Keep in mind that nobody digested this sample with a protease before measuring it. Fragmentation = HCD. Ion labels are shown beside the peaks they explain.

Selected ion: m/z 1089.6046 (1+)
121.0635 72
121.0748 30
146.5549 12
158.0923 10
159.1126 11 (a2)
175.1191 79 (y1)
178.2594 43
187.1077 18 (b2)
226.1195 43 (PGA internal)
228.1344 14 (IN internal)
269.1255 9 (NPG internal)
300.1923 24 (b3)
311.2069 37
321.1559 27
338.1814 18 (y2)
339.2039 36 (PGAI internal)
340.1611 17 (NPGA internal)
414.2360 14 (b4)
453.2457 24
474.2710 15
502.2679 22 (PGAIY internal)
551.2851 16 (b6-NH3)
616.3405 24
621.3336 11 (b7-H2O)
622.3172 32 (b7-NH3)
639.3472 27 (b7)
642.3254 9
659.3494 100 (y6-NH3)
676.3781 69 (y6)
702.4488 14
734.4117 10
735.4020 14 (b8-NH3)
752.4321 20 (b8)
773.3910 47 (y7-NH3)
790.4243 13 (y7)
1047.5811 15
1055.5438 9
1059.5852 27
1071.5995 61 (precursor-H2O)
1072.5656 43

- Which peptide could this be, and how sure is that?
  {"SVINPGAIYR": 0.99}

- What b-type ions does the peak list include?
  b2, b3, b4, b7 and b8.

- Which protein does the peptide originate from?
  Integrin alpha-4 (ITGA4, P13612), residues 81 to 90.